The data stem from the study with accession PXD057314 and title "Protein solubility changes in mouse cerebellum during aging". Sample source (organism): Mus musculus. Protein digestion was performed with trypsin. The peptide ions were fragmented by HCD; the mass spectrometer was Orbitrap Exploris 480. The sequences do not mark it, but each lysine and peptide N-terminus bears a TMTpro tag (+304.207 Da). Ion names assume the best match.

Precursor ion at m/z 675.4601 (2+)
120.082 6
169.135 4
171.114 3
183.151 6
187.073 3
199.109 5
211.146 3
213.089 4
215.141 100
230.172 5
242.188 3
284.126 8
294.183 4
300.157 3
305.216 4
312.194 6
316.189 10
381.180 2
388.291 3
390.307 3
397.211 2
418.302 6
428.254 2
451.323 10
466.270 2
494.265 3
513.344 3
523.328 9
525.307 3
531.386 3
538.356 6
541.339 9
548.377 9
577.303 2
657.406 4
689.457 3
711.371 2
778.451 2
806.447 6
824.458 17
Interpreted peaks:
305.216  whole tag
390.307  a1
418.302  b1
451.323  y1
531.386  b2
548.377  y2
689.457  b4
Putative peptide: ILASLPK (weak); LLASLPK (weak)